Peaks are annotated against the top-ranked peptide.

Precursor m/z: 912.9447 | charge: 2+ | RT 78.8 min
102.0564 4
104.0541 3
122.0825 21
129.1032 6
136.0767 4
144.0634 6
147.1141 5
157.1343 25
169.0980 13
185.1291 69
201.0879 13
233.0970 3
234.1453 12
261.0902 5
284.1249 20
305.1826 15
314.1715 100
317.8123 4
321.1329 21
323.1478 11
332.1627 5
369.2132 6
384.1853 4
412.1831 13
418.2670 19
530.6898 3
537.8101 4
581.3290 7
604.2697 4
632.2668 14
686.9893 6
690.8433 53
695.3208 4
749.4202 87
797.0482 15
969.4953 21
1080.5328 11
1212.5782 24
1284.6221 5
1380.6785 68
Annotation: 314.1715 is b3 | 749.4202 is y7 | 185.1291 is b2 | 1380.6785 is y13 | 690.8433 is y13^2+ | 157.1343 is a2 | 1212.5782 is y11 | 969.4953 is y9 | 284.1249 is internal PAD | 418.2670 is y4 | 305.1826 is y3 | 632.2668 is internal PADQGY | 169.0980 is internal PA | 201.0879 is internal AE | 412.1831 is internal PADQ | 234.1453 is y2 | 1080.5328 is y10-NH3 | 581.3290 is y5 | 129.1032 is y1-H2O | 147.1141 is y1 | 261.0902 is internal EM | 332.1627 is internal YPA | 136.0767 is imm. Y | 102.0564 is imm. E | 233.0970 is internal EM-CO | 104.0541 is imm. M
Proposed sequence: LAEMPADQGYPAYLASK (confident)
Modified residues: none
Molecular formula: C82H125N19O26S
Calculated mass: 1823.8764 Da
Precursor error: -0.8 ppm
Share of listed intensity explained: 84%
Cleavages seen: 11 of 16

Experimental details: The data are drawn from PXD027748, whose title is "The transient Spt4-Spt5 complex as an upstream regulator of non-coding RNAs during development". The sample was prepared from Paramecium tetraurelia. The study examines the role of the Spt4-Spt5 elongation complex in germline non-coding transcription during meiosis in Paramecium tetraurelia. Cells expressing 3xFLAG-tagged Spt4mB or Spt5m, and control cells, were harvested at the start of the sexual cycle, and anti-FLAG pull-downs were analysed by mass spectrometry to identify interacting proteins. Anti-FLAG M2 agarose immunoprecipitation from whole-cell lysates, glycine or 3xFLAG peptide elution; TCEP reduction, MMTS blocking, trypsin digestion; nanoACQUITY RP-18 nano-LC, 160 min ACN gradient, Q Exactive data-dependent MS/MS. Sample conditions: material: whole-cell extract; time: beginning of sexual cycle (meiosis); medium: WGP medium, then starved; extract: anti-FLAG immunoprecipitate. Digest: trypsin. The instrument used was Q Exactive.